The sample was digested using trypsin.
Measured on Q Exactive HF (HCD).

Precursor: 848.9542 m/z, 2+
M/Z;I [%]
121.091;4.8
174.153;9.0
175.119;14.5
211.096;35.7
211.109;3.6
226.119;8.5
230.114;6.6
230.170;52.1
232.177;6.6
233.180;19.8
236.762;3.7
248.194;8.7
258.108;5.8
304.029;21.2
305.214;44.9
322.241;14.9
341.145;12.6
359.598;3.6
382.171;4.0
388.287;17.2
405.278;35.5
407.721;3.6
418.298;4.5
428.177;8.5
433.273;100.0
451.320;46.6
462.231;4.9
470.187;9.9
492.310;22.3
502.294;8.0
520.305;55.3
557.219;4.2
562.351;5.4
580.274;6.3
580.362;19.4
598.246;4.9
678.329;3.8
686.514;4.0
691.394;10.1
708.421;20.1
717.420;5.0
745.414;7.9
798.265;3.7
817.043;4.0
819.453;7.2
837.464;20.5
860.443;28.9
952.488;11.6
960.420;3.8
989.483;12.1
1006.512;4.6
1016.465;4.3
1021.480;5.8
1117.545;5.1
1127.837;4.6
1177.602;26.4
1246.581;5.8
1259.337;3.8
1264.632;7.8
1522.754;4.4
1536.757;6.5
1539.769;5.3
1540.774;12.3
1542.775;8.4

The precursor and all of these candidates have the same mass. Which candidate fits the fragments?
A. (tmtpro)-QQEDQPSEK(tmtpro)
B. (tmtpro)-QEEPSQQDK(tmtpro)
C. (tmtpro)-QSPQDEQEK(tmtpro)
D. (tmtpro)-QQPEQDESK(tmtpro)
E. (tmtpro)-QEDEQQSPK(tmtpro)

Select C ((tmtpro)-QSPQDEQEK(tmtpro)). Series b and y, matched ions: 6 for A, 4 for B, 14 for C, 4 for D and 4 for E.

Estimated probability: 99%
Peak assignments: b1 (433.273), b2 (520.305), y1 (451.320), tag ion (305.214), a1 (405.278), b5 (860.443), y7 (1177.602), a2 (492.310), y4 (837.464), y3 (708.421), y2 (580.362), internal PQD (341.145), b6 (989.483), y5 (952.488), y3-NH3 (691.394), internal PQDE (470.187), internal PQ (226.119), internal SPQD (428.177), b2-H2O (502.294), b4 (745.414), y8 (1264.632), y4-H2O (819.453), internal EQ-CO (230.114), internal EQ (258.108), b8 (1246.581), y2-H2O (562.351), b7 (1117.545), a4 (717.420), internal PQDEQ (598.246)